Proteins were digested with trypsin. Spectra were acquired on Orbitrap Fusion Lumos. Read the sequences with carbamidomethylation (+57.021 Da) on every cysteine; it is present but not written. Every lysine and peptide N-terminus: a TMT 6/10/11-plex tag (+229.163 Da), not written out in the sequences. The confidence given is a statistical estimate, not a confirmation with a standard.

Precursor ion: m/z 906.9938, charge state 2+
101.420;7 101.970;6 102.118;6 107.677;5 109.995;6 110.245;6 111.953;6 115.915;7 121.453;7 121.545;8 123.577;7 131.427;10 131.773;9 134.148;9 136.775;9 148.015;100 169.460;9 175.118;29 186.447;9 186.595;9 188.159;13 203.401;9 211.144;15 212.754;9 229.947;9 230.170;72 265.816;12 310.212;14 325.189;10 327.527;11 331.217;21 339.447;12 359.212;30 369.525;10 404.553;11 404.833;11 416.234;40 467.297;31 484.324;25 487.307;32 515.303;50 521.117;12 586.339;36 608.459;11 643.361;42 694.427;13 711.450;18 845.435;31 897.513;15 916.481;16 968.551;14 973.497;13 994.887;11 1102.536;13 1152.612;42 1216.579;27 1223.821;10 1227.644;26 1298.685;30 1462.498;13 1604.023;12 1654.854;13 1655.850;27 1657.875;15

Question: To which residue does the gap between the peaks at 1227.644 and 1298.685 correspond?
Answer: The match is alanine (A): gap 71.041, residue mass 71.037.

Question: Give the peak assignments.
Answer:
| m/z | ion |
|---|---|
| 175.118 | y1 |
| 484.324 | y4 |
| 711.450 | y6 |
| 897.513 | y8 |
| 1227.644 | y11 |
| 1298.685 | y12 |
| 359.212 | b1 |
| 416.234 | b2 |
| 515.303 | b3 |
| 586.339 | b4 |
| 643.361 | b5 |
| 973.497 | b8 |
| 1102.536 | b9 |
| 1216.579 | b10 |
| 467.297 | y4-NH3 |
| 694.427 | y6-NH3 |
| 1152.612 | y10-H2O |
| 331.217 | a1 |
| 487.307 | a3 |
| 211.144 | internal LP |
| 310.212 | internal PLV |
| 325.189 | internal NLP |
| 230.170 | tag ion |

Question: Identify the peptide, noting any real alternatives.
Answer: EGVAGWSGENLPLVR - very strong

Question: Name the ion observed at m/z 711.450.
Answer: m/z 711.450 is due to y6, that is, the last 6 residues (NLPLVR), charge 1+.

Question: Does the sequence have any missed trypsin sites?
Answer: It has none.